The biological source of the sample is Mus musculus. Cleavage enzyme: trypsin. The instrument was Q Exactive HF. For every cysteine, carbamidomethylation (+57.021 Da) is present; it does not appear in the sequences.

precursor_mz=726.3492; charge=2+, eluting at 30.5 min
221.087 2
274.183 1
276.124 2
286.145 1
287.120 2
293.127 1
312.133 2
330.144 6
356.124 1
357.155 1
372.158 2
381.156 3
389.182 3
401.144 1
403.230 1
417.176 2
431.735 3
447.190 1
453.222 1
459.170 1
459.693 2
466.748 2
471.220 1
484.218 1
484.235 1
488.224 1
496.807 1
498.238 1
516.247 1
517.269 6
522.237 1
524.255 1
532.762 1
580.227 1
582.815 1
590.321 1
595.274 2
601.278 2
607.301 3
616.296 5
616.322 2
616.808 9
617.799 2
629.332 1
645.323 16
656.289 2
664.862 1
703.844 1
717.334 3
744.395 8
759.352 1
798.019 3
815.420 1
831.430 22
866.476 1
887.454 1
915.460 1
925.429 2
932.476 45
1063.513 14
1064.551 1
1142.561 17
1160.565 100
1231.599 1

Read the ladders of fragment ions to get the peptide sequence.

Given a precursor m/z of 726.3492 and a charge of 2+, the neutral mass equals 1450.684 Da.

y ladder from the C-terminus, baseline water + proton = 19.018:
y2 274.183: +255.165 = a gap that may be R + V (this step gives no order)
y3 403.230: +129.047 = E
y4 517.269: +114.039 = N
y5 645.323: +128.054 = Q
y6 744.395: +99.072 = V
y7 831.430: +87.035 = S
y8 932.476: +101.046 = T
y9 1063.513: +131.037 = M
y10 1160.565: +97.052 = P
y11 1231.599: +71.034 = A
End of the y ladder to MH+: 220.09 = a gap that may be G + Y (this step gives no order)

Beginning at a proton (1.007), read the b ions from the N-terminus:
b2 221.087: +220.080 = a gap that may be G + Y (this step gives no order)
b4 389.182: +168.095 = a gap that may be A + P (this step gives no order)

What the steps support is [220.080 Da]APMTSVQNE[255.165 Da]; they leave the rest open.

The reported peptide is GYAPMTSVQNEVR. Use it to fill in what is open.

220.080 = GY (calculated 220.085)
255.165 = VR (calculated 255.170)
Its calculated mass is 1450.687 Da, and the precursor gives 1450.684.

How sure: 99%
Annotated peaks:
b2 221.09
y2 274.18
PMT-H2O internal 312.13
PMT internal 330.14
b4 389.18
y3 403.23
PMTS internal 417.18
y8²⁺ 466.75
VQNE internal 471.22
PMTSV internal 516.25
y4 517.27
y11-H2O²⁺ 607.30
y11²⁺ 616.30
y5 645.32
precursor-H2O²⁺ 717.33
y6 744.40
y7 831.43
y8-NH3 915.46
y8 932.48
y9 1063.51
y10-H2O 1142.56
y10 1160.57
y11 1231.60